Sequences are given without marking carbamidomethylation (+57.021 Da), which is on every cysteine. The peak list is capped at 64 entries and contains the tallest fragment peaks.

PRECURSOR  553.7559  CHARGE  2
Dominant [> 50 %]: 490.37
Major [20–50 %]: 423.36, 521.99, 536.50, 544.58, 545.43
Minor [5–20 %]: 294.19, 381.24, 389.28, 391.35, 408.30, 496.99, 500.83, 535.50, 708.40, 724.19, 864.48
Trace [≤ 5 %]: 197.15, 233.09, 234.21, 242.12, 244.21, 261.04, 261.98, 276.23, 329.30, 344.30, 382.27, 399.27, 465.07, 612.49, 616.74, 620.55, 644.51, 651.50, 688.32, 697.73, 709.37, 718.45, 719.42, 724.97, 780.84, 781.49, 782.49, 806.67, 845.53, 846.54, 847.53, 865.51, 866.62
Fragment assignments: 399.27: y3 +HDK, 718.45: y5 +RY, 389.28: b3 +VCE, 708.40: b5 +RY, 845.53: b6 +H, 423.36: b6²⁺, 244.21: y2-H2O, 381.24: y3-H2O, 709.37: b5+i, 719.42: y5+i, 846.54: b6+i
Sequence: VCERYHDK
Est. probability: 90%
Mods: only the fixed ones
Calculated monoisotopic mass: 1105.4975 Da
Protein: Small conductance calcium-activated potassium channel protein 1 (KCNN1, Q92952)

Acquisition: The biological source of the sample is Homo sapiens. The sample: strain: MCF-7; material: cells; extract: immunoprecipitate, in-gel trypsin digest. The proteins were cleaved with trypsin. Fragment tolerance: 0.5 m/z.